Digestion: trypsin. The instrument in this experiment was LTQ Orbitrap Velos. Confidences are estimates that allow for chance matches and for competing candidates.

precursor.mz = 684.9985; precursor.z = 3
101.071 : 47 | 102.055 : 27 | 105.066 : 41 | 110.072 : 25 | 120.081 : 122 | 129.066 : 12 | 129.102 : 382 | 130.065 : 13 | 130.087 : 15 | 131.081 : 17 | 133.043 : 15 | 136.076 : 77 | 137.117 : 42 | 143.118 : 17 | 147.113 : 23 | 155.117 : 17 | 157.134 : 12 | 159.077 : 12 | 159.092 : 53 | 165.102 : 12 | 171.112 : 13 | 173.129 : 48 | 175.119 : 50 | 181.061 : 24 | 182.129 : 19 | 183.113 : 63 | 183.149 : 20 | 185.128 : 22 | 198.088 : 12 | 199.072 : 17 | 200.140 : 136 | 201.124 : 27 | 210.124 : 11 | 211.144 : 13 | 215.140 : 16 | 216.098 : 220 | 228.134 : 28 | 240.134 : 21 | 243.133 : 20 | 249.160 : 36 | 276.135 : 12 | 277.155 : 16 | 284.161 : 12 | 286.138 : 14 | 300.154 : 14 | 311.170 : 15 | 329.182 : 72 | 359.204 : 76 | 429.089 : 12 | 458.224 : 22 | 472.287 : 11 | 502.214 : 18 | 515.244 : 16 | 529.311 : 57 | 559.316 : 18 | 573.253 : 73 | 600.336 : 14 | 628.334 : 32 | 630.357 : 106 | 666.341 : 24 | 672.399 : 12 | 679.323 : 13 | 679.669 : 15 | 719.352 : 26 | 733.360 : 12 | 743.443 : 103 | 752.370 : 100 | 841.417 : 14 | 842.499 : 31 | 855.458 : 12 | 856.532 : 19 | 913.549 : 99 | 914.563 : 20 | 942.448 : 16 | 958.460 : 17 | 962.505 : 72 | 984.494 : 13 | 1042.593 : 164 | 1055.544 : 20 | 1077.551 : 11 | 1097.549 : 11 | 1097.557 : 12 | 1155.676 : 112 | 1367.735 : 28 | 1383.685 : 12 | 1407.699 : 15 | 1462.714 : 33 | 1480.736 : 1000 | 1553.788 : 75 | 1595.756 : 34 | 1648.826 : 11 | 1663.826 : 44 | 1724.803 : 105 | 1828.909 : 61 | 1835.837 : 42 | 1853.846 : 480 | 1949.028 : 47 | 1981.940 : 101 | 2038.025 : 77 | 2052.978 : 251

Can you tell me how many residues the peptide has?
Peptide length = 17 residues.

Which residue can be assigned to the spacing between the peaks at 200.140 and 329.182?
The gap is 129.042, which matches glutamate (E), residue mass 129.043.

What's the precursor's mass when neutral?
Mass (neutral) 2051.974 Da, computed as (m/z − 1.00728) × 3.

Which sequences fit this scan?
AKEEDPGLRDFEAC(+57.02)FIR (very strong)

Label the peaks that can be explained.
* 175.119 = y1
* 666.341 = y5
* 942.448 = y7
* 1383.685 = y11
* 1480.736 = y12
* 1595.756 = y13
* 1724.803 = y14
* 1853.846 = y15
* 1981.940 = y16
* 200.140 = b2
* 329.182 = b3
* 458.224 = b4
* 573.253 = b5
* 1462.714 = y12-H2O
* 1835.837 = y15-H2O
* 182.129 = b2-H2O
* 183.113 = b2-NH3
* 311.170 = b3-H2O
* 679.323 = p-NH3(3+)
* 2052.978 = p
* 143.118 = internal-GL-CO
* 171.112 = internal-GL
* 502.214 = internal-KEED
* 102.055 = E immonium
* 120.081 = F immonium
* 133.043 = C(cam) immonium

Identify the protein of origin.
RNA 3'-terminal phosphate cyclase-like protein (RCL1, A0A8V0YA32), residues 38 to 54.

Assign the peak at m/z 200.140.
The m/z 200.140 peak is b2, meaning the first 2 residues (AK), charge 1+.